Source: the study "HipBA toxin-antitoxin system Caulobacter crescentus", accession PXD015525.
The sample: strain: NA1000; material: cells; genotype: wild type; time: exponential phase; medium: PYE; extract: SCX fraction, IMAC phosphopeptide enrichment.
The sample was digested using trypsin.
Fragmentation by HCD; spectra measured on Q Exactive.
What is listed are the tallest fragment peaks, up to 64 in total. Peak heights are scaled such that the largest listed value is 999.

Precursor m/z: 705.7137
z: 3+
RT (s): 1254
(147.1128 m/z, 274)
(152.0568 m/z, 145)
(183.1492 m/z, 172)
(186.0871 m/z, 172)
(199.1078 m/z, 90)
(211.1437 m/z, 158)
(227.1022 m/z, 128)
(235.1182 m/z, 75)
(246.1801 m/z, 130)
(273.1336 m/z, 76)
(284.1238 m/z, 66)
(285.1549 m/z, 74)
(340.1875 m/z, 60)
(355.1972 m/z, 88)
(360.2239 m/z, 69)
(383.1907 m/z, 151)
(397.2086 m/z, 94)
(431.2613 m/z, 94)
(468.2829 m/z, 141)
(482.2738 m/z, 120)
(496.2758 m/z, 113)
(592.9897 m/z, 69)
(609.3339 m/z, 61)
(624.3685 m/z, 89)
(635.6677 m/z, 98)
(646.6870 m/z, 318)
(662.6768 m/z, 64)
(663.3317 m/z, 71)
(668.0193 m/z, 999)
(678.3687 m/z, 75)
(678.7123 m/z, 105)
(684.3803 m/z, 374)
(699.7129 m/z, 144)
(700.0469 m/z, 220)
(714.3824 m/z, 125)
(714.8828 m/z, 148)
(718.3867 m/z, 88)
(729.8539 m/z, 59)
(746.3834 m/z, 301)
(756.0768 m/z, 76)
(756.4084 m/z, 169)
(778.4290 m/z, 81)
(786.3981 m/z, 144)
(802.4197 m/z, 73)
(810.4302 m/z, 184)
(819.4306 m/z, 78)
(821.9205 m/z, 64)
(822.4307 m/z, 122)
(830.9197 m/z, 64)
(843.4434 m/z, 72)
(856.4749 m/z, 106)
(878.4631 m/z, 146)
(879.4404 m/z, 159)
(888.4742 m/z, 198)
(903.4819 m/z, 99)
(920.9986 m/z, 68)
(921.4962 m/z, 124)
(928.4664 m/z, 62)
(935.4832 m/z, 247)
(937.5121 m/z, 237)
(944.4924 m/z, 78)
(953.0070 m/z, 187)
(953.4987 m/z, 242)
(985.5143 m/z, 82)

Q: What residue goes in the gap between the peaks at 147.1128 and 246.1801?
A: The spacing comes out at 99.0673. That corresponds to valine (V), residue mass 99.0684.

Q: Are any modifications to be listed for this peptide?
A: Yes, list oxidation on M9.

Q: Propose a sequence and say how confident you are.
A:
#1 LPEGVKPAM(ox)DRDFVIANVK (prob. 0.99)

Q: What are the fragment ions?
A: y1 (147.11); a2 (183.15); b2 (211.14); y2 (246.18); internal PEG (284.12); internal ANV (285.15); b3 (340.19); y3 (360.22); internal PEGV (383.19); b4 (397.21); y4 (431.26); a5 (468.28); b5 (496.28); b6 (624.37); y17^3 (635.67); b12^2 (663.33); y18^3 (668.02); prec-CH4SO^3 (684.38); prec-H2O^3 (699.71); prec-NH3^3 (700.05); y13-CH4SO^2 (714.38); y13-CH4SO^2 M+1 (714.88); y13^2 (746.38); y14-CH4SO^2 (778.43); b14^2 (786.40); y14^2 (810.43); y16-CH4SO^2 (856.47); b16^2 (878.46); y16^2 (888.47); y17-CH4SO^2 (921.00); b9-H2O (921.50); b17^2 (935.48); y17-NH3^2 (944.49); y17^2 (953.01)